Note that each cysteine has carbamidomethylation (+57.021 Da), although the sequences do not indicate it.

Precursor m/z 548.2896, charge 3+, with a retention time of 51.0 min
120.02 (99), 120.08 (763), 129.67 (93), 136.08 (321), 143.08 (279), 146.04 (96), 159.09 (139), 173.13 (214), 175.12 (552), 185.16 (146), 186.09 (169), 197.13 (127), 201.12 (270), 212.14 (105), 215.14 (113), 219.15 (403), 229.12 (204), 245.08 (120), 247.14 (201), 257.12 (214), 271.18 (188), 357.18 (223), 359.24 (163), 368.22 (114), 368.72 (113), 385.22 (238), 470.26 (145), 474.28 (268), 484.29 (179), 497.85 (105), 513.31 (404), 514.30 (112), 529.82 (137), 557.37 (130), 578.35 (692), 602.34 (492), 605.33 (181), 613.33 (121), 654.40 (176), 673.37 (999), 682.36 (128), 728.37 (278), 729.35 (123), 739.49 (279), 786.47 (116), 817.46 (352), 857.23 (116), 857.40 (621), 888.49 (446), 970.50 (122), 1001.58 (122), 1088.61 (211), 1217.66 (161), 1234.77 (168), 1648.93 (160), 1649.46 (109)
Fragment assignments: y1+ +R 175.12; y3+ +WL 474.28; y4+ +Q 602.34; y5+ +A 673.37; b6+ 613.33; b8+ +DE 857.40; y2-NH3+ 271.18; y6-NH3++ 385.22; immonium W 159.09
Potential peptides:
1. KDQLGADEIAQWLR (99%)
Formula: C72H115N21O23 | Error: -0.3 ppm | Explained intensity: 27% | Cleavages seen: 6 of 13 | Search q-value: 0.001 | Source protein: Exportin-2 (xpo-2, Q965V4) | Protein's organism: Caenorhabditis elegans | Observed mass: 1641.847 Da

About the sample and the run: The sample was obtained from Caenorhabditis elegans. Conditions of this sample: material: embryos; treatment: heat stress (26 °C); extract: GFP-Trap immunoprecipitation. Cleaved with trypsin. MS/MS on Orbitrap Exploris 480, fragmentation by HCD.